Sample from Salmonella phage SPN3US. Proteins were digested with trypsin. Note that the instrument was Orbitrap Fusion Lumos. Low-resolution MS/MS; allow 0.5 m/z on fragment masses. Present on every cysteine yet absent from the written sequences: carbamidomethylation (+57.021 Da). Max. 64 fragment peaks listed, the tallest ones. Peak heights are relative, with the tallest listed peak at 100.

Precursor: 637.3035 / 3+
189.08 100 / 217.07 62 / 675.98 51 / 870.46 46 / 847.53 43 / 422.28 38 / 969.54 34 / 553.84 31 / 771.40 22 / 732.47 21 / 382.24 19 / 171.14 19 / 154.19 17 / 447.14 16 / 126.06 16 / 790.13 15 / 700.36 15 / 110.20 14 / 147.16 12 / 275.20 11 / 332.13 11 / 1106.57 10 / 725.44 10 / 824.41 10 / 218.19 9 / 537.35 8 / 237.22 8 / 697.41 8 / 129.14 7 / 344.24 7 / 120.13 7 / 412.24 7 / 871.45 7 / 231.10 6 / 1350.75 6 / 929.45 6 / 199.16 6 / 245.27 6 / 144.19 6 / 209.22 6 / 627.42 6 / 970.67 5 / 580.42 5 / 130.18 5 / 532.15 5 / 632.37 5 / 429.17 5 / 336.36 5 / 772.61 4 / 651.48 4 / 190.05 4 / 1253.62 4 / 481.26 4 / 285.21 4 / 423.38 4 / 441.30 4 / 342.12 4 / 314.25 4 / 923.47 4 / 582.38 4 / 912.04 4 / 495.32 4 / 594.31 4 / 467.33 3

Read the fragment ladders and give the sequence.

The precursor appears at m/z 637.3035 with charge 3+; its neutral mass is 1908.889 Da.

y ladder (C-terminus first), start = water + proton (19.018):
y1 147.16: +128.14 = K/Q
y2 218.19: +71.03 = A
y3 275.20: +57.01 = G
y4 422.28: +147.08 = F
y5 537.35: +115.07 = D
y6 700.36: +163.01 = Y
y7 771.40: +71.04 = A
y8 870.46: +99.06 = V
y9 969.54: +99.08 = V
y10 1106.57: +137.03 = H
y11 1253.62: +147.05 = F
y12 1350.75: +97.13 = P
Mass difference, last y ion to MH+: 559.15 = residues not identified by this step

b ions in order from the N-terminus, measured from a proton (1.007):
b2 217.07: +216.06 = a gap that could be D + T, or E + S
b3 332.13: +115.06 = D
b4 447.14: +115.01 = D

The complement of y 1350.75 lies 113.01 from b 447.14: L/I

Sequence with mass gaps: [216.06]DDLPFHVVAYDFGA(K/Q). L stands for leucine or isoleucine, which have the same mass.

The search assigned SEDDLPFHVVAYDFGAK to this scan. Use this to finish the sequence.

SE weighs 216.075, for the gap of 216.06.
The whole peptide comes to 1908.889 Da, against 1908.889 measured.

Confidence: 0.99
Ion assignments:
  110.20 immonium H
  120.13 immonium F
  129.14 y1-18
  147.16 y1
  189.08 a2
  199.16 b2-18
  217.07 b2
  218.19 y2
  275.20 y3
  332.13 b3
  422.28 y4
  423.38 y4 M+1
  429.17 b4-18
  447.14 b4
  537.35 y5
  553.84 y10^2
  627.42 y11^2
  675.98 y12^2
  700.36 y6
  732.47 y13^2
  771.40 y7
  790.13 y14^2
  847.53 y15^2
  870.46 y8
  871.45 y8 M+1
  912.04 y16^2
  923.47 b8-18
  969.54 y9
  970.67 y9 M+1
  1106.57 y10
  1253.62 y11
  1350.75 y12